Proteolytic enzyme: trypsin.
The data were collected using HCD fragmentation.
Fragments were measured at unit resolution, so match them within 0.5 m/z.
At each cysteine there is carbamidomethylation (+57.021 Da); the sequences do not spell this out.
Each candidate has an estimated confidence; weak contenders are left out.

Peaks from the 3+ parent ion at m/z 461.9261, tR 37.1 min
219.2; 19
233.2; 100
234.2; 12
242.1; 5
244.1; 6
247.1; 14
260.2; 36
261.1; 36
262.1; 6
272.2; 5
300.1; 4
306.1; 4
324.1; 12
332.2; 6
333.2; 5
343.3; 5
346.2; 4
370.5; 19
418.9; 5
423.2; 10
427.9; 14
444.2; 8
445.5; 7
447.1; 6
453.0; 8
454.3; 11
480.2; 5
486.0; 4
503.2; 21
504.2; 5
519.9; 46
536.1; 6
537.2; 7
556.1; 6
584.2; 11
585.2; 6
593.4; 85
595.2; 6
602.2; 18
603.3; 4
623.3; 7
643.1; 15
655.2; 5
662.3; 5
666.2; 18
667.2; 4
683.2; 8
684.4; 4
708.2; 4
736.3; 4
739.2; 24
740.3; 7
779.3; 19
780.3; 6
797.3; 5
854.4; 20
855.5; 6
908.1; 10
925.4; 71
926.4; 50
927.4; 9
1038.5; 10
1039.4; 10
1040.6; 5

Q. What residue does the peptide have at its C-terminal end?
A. Residue: lysine (K).

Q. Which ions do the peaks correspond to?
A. 260.2 is y2 +LK; 503.2 is y4 +NE; 602.2 is y5 +V; 739.2 is y6 +H; 370.5 is y6^2; 247.1 is y6^3; 854.4 is y7 +D; 427.9 is y7^2; 925.4 is y8 +A; 1038.5 is y9 +I; 519.9 is y9^2; 593.4 is y10^2 +F; 643.1 is y11^2 +V; 346.2 is b3 +VVF; 242.1 is y2-H2O; 454.3 is y8-H2O^2; 584.2 is y5-H2O or y10-H2O^2; 504.2 is y4 isotope; 603.3 is y5 isotope; 740.3 is y6 isotope; 855.5 is y7 isotope; 926.4 is y8 isotope

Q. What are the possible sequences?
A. VVFIADHVNELK (prob. 0.99)

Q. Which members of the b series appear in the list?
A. b3.

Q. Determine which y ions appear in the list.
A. y2, y4, y5, y6, y7, y8, y9, y10 and y11.

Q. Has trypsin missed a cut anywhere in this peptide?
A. None present.

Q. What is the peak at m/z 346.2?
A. What appears at m/z 346.2 is b3, namely the first 3 residues (VVF), charge 1+.